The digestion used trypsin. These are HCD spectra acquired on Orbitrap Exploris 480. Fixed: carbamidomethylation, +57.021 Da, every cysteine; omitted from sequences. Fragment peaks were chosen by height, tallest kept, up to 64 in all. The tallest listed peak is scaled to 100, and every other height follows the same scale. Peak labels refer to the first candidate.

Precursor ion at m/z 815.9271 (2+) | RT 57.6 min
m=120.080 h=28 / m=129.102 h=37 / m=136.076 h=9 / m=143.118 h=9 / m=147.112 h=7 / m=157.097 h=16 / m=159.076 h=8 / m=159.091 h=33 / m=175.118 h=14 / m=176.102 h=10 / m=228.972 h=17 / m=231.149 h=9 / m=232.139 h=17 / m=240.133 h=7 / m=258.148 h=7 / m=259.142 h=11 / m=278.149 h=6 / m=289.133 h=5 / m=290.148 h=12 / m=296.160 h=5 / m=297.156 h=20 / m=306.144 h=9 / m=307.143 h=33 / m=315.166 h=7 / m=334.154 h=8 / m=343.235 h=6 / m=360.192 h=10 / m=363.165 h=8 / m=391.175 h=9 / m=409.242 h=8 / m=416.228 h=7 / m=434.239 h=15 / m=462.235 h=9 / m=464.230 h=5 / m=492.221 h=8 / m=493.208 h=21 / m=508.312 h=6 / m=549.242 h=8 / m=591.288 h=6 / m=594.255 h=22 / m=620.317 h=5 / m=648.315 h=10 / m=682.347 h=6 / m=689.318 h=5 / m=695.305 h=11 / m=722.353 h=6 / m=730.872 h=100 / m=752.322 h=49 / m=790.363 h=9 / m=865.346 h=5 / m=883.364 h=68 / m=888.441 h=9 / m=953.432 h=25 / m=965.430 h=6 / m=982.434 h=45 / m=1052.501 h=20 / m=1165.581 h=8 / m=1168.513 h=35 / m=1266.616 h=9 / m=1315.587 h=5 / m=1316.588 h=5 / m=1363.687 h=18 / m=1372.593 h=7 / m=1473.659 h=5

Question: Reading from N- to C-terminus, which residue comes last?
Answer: R (arginine).

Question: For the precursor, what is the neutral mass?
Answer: The calculation (m/z − 1.00728) × 2 returns 1629.840 Da.

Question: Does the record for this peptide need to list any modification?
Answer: No.

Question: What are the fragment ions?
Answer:
mz,ion
175.118,y1
290.148,y2
689.318,y6
790.363,y7
953.432,y8
1052.501,y9
1165.581,y10
1266.616,y11
1363.687,y12
682.347,y12²⁺
730.872,y13²⁺
722.353,y13-NH3²⁺
143.118,a2
278.149,int PPT-H2O
296.160,int PPT
409.242,int LPPT
508.312,int PPTLV
136.076,immonium Y

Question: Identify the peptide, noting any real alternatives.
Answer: GLPPTLVYTGLNDDR
Chance of being right: 99%

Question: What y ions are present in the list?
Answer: y1, y2, y6, y7, y8, y9, y10, y11, y12 and y13.